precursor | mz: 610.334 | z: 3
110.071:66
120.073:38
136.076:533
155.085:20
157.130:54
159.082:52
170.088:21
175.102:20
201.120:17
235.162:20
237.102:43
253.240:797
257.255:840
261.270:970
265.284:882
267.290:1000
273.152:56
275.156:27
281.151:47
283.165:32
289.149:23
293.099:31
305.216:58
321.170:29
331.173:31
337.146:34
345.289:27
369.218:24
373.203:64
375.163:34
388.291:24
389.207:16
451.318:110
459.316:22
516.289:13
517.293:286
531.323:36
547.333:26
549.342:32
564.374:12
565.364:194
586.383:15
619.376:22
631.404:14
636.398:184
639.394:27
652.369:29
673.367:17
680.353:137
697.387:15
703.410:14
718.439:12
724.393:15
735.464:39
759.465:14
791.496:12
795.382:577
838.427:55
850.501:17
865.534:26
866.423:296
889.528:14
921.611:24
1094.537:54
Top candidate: [TMTpro]-PDYDALDVANK[TMTpro] (firm, 99%)
Modifications: a TMTpro tag on the N-terminus and a TMTpro tag on K11
Elemental formula: C69[13C]14H131N15[15N]4O26
Specificity: one end was not made by the enzyme
Stretches of unproven order: P1-D2
Fragment ions: y1 451.318 | y2 565.364 | y3 636.398 | y4 735.464 | y5 850.501 | b2 517.293 | b3 680.353 | b4 795.382 | b5 866.423 | b7 1094.537 | y3-NH3 619.376 | y4-NH3 718.439 | a3 652.369 | a5 838.427 | imm Y 136.076 | intact tag 305.216

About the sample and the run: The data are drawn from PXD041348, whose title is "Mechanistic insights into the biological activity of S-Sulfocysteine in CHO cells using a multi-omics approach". Sample organism: Cricetulus griseus. Experimental condition: run type: fraction series; strain: CHO-K1 GS; material: cells; extract: tryptic peptides, high pH reversed-phase fraction; fraction: fraction 2. The protein sample was treated with trypsin for digestion. Which instrument? timsTOF Pro.